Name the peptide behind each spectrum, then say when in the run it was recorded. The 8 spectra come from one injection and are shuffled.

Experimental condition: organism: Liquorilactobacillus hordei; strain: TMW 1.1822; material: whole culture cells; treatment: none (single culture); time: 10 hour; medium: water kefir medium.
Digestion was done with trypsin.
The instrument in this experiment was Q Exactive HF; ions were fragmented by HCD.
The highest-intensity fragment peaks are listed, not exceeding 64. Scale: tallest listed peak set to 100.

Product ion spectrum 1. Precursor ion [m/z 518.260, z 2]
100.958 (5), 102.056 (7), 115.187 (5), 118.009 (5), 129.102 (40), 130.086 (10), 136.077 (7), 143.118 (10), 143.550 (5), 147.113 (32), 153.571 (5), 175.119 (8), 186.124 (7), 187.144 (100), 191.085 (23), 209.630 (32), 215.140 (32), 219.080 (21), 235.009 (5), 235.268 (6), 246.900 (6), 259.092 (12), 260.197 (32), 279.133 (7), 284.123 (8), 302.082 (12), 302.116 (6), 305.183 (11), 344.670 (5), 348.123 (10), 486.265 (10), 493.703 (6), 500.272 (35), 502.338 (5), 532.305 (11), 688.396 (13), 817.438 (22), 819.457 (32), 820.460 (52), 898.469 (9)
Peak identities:
ion	m/z
y1	147.113
y3	305.183
y5	532.305
y7	688.396
y8	817.438
b2	219.080
b3	348.123
y1-H2O	129.102
y1-NH3	130.086
b3-CH4SO	284.123
a2	191.085
parent-CH4SO²⁺	486.265
immonium E	102.056
Ranking: {"M[Oxidation]AEGVVQSAK": 0.99}
tR = 32.5 min

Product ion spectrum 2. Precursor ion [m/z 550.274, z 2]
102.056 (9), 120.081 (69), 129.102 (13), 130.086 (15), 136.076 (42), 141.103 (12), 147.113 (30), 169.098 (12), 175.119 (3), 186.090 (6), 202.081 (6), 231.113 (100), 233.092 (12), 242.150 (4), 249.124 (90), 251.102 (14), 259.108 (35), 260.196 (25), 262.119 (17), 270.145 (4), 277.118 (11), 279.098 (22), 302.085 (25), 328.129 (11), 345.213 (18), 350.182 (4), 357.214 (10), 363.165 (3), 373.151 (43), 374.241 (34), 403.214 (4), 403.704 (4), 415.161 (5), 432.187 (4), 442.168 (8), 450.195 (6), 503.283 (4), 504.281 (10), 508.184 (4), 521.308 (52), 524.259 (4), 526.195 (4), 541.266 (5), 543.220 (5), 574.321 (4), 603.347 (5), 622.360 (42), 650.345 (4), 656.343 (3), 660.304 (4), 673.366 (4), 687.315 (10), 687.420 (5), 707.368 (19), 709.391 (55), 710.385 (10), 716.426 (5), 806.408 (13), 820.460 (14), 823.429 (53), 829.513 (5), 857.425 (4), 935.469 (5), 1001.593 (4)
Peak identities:
ion	m/z
y1	147.113
y2	260.196
y3	374.241
y4	521.308
y5	622.360
y6	709.391
y7	823.429
b2	277.118
y1-H2O	129.102
y1-NH3	130.086
y3-NH3	357.214
y4-NH3	504.281
y7-NH3	806.408
y7-H2O²⁺	403.214
y7-NH3²⁺	403.704
b2-H2O	259.108
b3-H2O	373.151
a1	102.056
a2	249.124
a3	363.165
parent-H2O²⁺	541.266
NS internal	202.081
FN internal	262.119
FNST internal	450.195
immonium F	120.081
Ranking: {"EFNSTFNLK": 0.99}
tR = 68.0 min

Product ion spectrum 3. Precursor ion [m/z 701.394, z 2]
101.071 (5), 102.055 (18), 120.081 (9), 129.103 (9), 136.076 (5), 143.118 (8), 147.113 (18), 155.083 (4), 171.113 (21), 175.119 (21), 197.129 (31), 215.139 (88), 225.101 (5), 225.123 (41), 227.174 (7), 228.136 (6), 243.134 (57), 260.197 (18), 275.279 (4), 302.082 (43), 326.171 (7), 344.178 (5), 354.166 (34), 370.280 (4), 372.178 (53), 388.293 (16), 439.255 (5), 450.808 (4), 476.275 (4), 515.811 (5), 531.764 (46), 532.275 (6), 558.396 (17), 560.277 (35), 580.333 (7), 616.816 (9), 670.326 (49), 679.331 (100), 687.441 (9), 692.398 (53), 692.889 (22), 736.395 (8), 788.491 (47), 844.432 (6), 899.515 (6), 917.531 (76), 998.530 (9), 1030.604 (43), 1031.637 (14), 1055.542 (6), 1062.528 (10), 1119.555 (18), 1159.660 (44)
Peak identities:
ion	m/z
y1	147.113
y2	260.197
y3	388.293
y5	558.396
y6	687.441
y7	788.491
y8	917.531
y9²⁺	515.811
y10	1159.660
y10²⁺	580.333
b2	243.134
b3	372.178
y1-H2O	129.103
y3-H2O	370.280
y8-H2O	899.515
b2-H2O	225.123
b3-H2O	354.166
a1	102.055
a2	215.139
a3	344.178
parent-NH3²⁺	692.889
GL-CO internal	143.118
GL internal	171.113
Ranking: {"ELEIETEGLKLK": 0.99}
tR = 74.9 min

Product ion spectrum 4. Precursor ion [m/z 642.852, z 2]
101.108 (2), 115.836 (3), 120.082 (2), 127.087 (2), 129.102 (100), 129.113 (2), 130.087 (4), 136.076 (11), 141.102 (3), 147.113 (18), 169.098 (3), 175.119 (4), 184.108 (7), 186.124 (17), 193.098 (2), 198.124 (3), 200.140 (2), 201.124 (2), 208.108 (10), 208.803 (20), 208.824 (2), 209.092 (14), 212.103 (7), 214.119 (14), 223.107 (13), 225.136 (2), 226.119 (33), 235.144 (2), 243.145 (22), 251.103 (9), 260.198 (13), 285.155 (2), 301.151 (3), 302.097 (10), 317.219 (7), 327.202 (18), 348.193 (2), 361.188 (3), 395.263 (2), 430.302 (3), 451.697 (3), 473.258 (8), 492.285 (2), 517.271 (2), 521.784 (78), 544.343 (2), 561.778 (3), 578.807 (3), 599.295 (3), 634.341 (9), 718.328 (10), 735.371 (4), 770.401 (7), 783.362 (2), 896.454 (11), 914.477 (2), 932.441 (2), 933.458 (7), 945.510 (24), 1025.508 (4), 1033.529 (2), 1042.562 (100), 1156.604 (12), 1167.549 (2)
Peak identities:
ion	m/z
y1	147.113
y2	260.198
y4	492.285
y6	735.371
y8	945.510
y8²⁺	473.258
y9	1042.562
y9²⁺	521.784
y10	1156.604
y10²⁺	578.807
b2	243.145
b9	1025.508
y1-H2O	129.102
y1-NH3	130.087
b2-H2O	225.136
b2-NH3	226.119
a1	101.108
parent-NH3²⁺	634.341
NP-CO internal	184.108
NP internal	212.103
Ranking: {"KNPPINETMLK": 0.99}
tR = 48.6 min

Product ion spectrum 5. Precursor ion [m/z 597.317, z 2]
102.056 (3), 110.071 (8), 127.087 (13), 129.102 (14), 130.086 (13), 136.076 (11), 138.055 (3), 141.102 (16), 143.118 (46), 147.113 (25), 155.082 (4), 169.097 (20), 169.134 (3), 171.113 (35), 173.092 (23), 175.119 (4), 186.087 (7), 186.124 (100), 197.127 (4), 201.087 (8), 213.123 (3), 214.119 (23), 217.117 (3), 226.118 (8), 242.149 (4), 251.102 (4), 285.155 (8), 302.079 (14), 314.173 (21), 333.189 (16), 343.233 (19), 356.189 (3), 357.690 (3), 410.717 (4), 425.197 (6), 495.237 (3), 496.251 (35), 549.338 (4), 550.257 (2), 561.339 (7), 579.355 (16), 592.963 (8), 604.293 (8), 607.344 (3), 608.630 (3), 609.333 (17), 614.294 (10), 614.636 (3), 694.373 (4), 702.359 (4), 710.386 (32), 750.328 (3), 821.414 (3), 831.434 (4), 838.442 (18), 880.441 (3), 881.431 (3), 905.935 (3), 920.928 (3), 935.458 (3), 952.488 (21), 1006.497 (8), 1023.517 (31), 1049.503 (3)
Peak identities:
ion	m/z
y1	175.119
y3	333.189
y4	496.251
y5	609.333
y6	710.386
y7	838.442
y8	952.488
y9	1023.517
b2	171.113
b3	242.149
b4	356.189
y7-NH3	821.414
y7-H2O²⁺	410.717
y8-NH3	935.458
y9-NH3	1006.497
a2	143.118
VAN internal	285.155
immonium Y	136.076
Ranking: {"AVANQTIYGTR": 0.99}
tR = 39.8 min

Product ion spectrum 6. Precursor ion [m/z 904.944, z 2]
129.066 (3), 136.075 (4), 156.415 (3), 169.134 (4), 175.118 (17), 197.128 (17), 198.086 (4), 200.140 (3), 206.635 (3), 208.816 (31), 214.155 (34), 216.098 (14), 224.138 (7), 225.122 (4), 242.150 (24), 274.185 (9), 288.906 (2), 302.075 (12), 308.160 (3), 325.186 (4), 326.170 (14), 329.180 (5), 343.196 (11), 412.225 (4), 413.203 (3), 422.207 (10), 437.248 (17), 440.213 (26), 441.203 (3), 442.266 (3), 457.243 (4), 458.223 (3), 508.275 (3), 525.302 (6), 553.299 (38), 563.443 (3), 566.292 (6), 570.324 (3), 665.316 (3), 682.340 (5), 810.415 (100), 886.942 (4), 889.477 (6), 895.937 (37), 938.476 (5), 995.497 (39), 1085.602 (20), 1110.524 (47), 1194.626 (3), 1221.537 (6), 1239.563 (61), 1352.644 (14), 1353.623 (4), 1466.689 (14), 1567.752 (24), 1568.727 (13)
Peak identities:
ion	m/z
y1	175.118
y2	274.185
y3	437.248
y4	566.292
y6	810.415
y7	938.476
y8	995.497
y9	1110.524
y10	1239.563
y11	1352.644
y12	1466.689
y13	1567.752
b2	242.150
b3	343.196
b4	457.243
b5	570.324
y10-H2O	1221.537
b2-H2O	224.138
b2-NH3	225.122
b3-H2O	325.186
b3-NH3	326.170
b4-NH3	440.213
b5-NH3	553.299
b6-NH3	682.340
a2	214.155
parent-H2O²⁺	895.937
TN-H2O internal	198.086
TN internal	216.098
LTN internal	329.180
LTNL internal	442.266
TNLE internal	458.223
immonium Y	136.075
Ranking: {"QLTNLEDGQPFEYVR": 0.99}
tR = 84.1 min

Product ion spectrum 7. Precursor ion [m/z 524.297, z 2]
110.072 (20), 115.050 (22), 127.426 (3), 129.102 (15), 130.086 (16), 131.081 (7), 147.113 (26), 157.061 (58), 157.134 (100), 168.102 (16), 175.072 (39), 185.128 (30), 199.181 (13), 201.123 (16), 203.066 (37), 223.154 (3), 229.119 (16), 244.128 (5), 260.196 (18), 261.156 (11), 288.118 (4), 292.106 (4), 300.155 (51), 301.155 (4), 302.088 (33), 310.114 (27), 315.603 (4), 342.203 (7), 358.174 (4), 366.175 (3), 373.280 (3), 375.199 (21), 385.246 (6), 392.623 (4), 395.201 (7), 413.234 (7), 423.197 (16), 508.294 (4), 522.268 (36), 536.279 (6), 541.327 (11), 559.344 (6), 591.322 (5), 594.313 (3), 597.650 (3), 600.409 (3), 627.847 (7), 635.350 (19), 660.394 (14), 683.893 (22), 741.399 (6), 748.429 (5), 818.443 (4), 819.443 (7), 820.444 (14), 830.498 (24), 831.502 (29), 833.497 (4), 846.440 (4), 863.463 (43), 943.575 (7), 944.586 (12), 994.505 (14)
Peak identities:
ion	m/z
y1	147.113
y2	261.156
y3	375.199
y4	522.268
y5	635.350
y6	748.429
y7	863.463
b2	185.128
b3	300.155
y1-H2O	129.102
y1-NH3	130.086
y2-NH3	244.128
y3-NH3	358.174
y7-NH3	846.440
a2	157.134
IDL internal	342.203
Ranking: {"AIDLIFNNK": 0.99}
tR = 81.2 min

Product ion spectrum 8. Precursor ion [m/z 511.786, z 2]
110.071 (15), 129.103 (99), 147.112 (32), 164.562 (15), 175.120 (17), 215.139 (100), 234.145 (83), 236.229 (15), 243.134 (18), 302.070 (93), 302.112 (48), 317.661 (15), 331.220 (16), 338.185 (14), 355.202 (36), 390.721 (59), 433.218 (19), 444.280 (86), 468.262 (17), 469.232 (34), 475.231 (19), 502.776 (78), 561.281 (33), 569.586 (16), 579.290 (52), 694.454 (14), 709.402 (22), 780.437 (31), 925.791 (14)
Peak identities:
ion	m/z
y1	147.112
y2	234.145
y4	444.280
y6	709.402
y6²⁺	355.202
y7	780.437
y7²⁺	390.721
b2	243.134
b5	579.290
y1-H2O	129.103
b4-H2O	433.218
b5-H2O	561.281
a2	215.139
parent-H2O²⁺	502.776
immonium H	110.071
Ranking: {"EIAHQPISK": 0.99}
tR = 25.1 min